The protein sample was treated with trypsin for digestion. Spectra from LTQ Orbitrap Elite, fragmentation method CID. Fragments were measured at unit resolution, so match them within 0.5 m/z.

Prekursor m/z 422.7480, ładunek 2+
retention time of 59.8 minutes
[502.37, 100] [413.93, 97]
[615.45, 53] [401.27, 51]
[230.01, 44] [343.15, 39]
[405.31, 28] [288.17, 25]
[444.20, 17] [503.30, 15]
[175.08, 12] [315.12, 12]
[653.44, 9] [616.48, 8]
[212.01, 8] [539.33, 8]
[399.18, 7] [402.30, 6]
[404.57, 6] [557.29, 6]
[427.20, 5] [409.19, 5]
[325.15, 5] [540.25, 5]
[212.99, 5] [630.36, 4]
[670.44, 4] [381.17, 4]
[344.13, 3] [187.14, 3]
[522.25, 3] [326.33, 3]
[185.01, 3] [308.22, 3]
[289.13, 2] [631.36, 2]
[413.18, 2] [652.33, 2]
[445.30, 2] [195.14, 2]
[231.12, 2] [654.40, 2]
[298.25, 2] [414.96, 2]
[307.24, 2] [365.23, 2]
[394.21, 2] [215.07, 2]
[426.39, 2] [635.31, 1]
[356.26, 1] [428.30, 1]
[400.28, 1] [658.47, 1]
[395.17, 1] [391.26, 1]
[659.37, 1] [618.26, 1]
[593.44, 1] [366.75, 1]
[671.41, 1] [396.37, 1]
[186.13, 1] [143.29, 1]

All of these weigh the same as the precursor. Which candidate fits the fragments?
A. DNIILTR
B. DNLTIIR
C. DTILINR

It's B: DNLTIIR.

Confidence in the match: 0.99
Interpreted peaks:
| m/z | ion |
|---|---|
| 175.08 | y1 |
| 212.01 | b2-H2O |
| 230.01 | b2 |
| 288.17 | y2 |
| 308.22 | y5^2 |
| 315.12 | a3 |
| 325.15 | b3-H2O |
| 343.15 | b3 |
| 401.27 | y3 |
| 402.30 | y3+i |
| 413.93 | precursor-H2O^2 |
| 427.20 | b4-NH3 |
| 428.30 | b4-NH3+i |
| 444.20 | b4 |
| 445.30 | b4+i |
| 502.37 | y4 |
| 503.30 | y4+i |
| 539.33 | b5-H2O |
| 557.29 | b5 |
| 615.45 | y5 |
| 616.48 | y5+i |
| 652.33 | b6-H2O |
| 653.44 | b6-NH3 |
| 654.40 | b6-NH3+i |
| 670.44 | b6 |
| 671.41 | b6+i |